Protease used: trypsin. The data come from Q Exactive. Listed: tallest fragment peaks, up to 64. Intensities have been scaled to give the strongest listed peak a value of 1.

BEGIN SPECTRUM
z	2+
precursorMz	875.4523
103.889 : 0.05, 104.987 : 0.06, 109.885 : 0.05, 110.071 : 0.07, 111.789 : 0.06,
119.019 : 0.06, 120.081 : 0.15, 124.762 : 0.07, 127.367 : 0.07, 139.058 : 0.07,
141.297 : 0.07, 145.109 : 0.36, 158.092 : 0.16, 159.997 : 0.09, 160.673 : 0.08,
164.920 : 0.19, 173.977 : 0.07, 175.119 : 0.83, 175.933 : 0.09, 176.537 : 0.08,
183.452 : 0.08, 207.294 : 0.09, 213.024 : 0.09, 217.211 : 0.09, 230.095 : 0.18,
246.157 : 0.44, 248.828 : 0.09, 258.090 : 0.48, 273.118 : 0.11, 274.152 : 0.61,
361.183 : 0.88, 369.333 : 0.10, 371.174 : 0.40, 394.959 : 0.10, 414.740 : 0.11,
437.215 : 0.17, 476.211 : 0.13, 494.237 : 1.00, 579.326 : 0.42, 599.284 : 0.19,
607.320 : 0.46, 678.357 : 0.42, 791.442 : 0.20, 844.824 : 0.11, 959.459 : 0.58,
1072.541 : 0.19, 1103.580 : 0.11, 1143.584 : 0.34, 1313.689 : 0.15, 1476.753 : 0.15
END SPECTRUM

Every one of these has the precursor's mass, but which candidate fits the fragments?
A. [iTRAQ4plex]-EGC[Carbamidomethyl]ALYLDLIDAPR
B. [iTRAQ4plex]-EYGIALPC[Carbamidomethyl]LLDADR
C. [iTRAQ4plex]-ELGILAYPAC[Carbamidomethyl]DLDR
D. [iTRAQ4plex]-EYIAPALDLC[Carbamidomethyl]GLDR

[iTRAQ4plex]-EYGIALPC[Carbamidomethyl]LLDADR (B).

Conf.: confident, 99%
Marked peaks: 175.12 y1; 361.18 y3; 476.21 y4; 959.46 y8; 1072.54 y9; 1143.58 y10; 1313.69 y12; 1476.75 y13; 274.15 b1; 437.22 b2; 494.24 b3; 607.32 b4; 678.36 b5; 791.44 b6; 158.09 y1-NH3; 273.12 y2-NH3; 246.16 a1; 579.33 a4; 230.10 int PC[Carbamidomethyl]-CO; 258.09 int PC[Carbamidomethyl]; 371.17 int LPC[Carbamidomethyl]; 599.28 int PC[Carbamidomethyl]LLD; 145.11 intact tag